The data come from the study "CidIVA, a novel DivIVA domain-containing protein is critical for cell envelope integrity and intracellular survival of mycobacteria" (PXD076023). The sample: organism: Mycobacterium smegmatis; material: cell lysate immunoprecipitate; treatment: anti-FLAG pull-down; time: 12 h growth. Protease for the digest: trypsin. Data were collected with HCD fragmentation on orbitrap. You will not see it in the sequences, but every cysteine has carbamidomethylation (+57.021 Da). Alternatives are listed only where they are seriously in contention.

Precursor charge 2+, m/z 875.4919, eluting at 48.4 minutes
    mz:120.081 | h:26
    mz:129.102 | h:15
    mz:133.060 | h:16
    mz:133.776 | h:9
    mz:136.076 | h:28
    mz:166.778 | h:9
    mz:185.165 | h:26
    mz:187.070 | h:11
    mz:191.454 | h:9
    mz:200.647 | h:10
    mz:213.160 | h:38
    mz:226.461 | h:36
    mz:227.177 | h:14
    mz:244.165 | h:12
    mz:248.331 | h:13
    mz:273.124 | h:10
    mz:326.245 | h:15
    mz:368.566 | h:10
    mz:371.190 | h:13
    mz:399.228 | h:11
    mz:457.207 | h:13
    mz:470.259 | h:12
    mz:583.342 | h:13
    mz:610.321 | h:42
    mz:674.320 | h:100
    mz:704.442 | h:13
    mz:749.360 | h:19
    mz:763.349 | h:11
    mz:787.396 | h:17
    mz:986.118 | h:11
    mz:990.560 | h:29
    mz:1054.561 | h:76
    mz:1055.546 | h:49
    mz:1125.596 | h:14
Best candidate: VILLDAAPAVLPPM(ox)GEK 90%
Monoisotopic mass: 1748.9746 Da
Explained intensity: 53%
Backbone bonds with an ion: 6 of 16
Precursor neutral mass: 1748.969 Da
Residues the ladder does not order: V1-I2, L4-A6, P8-V10, P12-K17
Peak labels:
m/z 674.320: y6
m/z 1054.561: y10
m/z 610.321: y6-64
m/z 213.160: b2
m/z 990.560: y10-64
m/z 185.165: a2
m/z 787.396: y7
m/z 326.245: b3
m/z 129.102: y1-18
m/z 1125.596: y11
m/z 371.190: int(LDAA)
m/z 470.259: y9-18(2+)